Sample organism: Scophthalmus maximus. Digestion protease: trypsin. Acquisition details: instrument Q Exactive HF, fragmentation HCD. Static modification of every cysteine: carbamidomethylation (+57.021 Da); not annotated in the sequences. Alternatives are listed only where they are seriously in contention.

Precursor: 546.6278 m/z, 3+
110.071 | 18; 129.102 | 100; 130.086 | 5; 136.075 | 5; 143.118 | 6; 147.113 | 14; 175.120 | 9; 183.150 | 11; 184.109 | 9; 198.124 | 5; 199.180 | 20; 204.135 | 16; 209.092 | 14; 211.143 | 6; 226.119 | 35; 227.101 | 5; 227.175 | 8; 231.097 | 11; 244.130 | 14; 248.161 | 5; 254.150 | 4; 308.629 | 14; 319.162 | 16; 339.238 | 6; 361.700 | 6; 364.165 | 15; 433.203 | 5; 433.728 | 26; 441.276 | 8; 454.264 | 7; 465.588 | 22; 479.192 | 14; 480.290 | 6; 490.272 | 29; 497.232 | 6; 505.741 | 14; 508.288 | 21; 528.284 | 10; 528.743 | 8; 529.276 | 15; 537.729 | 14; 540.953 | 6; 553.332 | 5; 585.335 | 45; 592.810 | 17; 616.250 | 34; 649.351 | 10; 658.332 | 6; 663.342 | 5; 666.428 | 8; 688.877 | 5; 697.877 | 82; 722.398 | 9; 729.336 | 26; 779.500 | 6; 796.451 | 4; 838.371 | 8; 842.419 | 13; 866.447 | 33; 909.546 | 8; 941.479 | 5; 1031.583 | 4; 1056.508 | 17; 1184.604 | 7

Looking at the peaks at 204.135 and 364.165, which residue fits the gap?
Subtraction gives 160.030, which matches the residue mass of cysteine (C) with carbamidomethylation (160.031).

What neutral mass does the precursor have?
Applying (m/z − 1.00728) × 3 yields 1636.862 Da.

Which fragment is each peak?
imm H 110.071, y(1)-H2O 129.102, y(1)-NH3 130.086, y(1) 147.113, int PL-CO 183.150, int II-CO 199.180, y(2) 204.135, int PL 211.143, b(2)-H2O 226.119, b(2)-NH3 227.101, int II 227.175, y(4)-H2O++ 231.097, b(2) 244.130, y(5)++ 308.629, int KPL 339.238, y(3) 364.165, b(4) 454.264, y(12)+++ 465.588, y(4) 479.192, y(13)+++ 508.288, precursor-NH3+++ 540.953, int PLKDV 553.332, y(10)++ 592.810, y(5) 616.250, y(11)++ 649.351, y(12)-H2O++ 688.877, y(12)++ 697.877, y(6) 729.336, b(7) 796.451, y(7) 842.419, b(8) 909.546, y(8) 941.479, y(9) 1056.508, y(10) 1184.604

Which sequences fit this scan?
DKPLKDVIIHDCGK
How sure: 0.99